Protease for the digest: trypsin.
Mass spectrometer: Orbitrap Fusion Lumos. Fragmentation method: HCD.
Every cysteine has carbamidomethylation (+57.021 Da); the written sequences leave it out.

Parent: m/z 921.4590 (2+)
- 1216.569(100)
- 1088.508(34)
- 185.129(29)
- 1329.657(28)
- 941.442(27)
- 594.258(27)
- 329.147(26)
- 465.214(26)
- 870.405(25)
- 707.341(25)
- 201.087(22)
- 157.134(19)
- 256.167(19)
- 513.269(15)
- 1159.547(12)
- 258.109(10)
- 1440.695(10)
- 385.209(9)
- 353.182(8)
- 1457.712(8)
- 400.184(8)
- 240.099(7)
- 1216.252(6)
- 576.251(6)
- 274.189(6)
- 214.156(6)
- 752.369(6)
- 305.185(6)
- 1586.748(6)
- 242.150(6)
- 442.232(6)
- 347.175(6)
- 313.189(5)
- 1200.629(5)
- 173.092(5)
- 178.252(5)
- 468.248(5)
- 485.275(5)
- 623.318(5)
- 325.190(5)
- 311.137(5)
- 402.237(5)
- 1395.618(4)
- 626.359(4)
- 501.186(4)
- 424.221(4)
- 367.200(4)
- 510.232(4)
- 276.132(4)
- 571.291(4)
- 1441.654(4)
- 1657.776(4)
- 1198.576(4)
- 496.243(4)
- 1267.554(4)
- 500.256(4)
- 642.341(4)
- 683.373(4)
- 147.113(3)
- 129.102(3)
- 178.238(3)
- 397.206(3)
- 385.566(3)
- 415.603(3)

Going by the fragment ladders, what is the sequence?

Neutral precursor mass: 1840.903 Da, from m/z 921.4590 at charge 2+.

y series read C-terminus first; origin at water plus a proton (19.018):
y1 147.113: +128.095 = K
y3 305.185: +158.072 = a gap that may be A + S, or G + T (this step gives no order)
y4 465.214: +160.029 = C(+57.02)
y5 594.258: +129.044 = E
y6 707.341: +113.083 = L/I
y7 870.405: +163.064 = Y
y8 941.442: +71.037 = A
y9 1088.508: +147.066 = F
y10 1159.547: +71.039 = A
y11 1216.569: +57.022 = G
y12 1329.657: +113.088 = L/I
y13 1457.712: +128.055 = Q
y14 1586.748: +129.036 = E
Intact peptide (MH+) less the final y ion: 255.16 = a gap that may be R + V (this step gives no order)

b series, N-terminal end first, starting from the mass of a proton (1.007):
b2 185.129: +184.122 = a gap that may be A + L/I (this step gives no order)
b3 256.167: +71.038 = A
b4 385.209: +129.042 = E
b5 513.269: +128.060 = Q
b7 683.373: +170.104 = a gap that may be A + V, or G + L/I (this step gives no order)

Partial sequence: <184.122>AEQLGAFAYLEC<158.072>K. Each L may be isoleucine.

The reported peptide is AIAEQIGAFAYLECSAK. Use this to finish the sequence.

184.122 = AI (calculated 184.121)
158.072 = SA (calculated 158.069)
Peptide mass: 1840.903 Da (calculated).

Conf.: near certain
Ion assignments: y1-H2O = 129.102, y1 = 147.113, a2 = 157.134, internal AE-CO = 173.092, b2 = 185.129, internal AE = 201.087, internal QI-CO = 214.156, internal EQ-H2O = 240.099, internal QI = 242.150, b3 = 256.167, internal EQ = 258.109, internal GAF = 276.132, y3 = 305.185, internal AEQ-H2O = 311.137, internal AEQ = 329.147, internal GAFA = 347.175, b4-H2O = 367.200, b4 = 385.209, internal IAEQ = 442.232, y4 = 465.214, a5 = 485.275, b5-NH3 = 496.243, b5 = 513.269, y5-H2O = 576.251, y5 = 594.258, b7 = 683.373, y6 = 707.341, y7 = 870.405, y8 = 941.442, y9 = 1088.508, y10 = 1159.547, y11 = 1216.569, y12 = 1329.657, y13-NH3 = 1440.695, y13 = 1457.712, y14 = 1586.748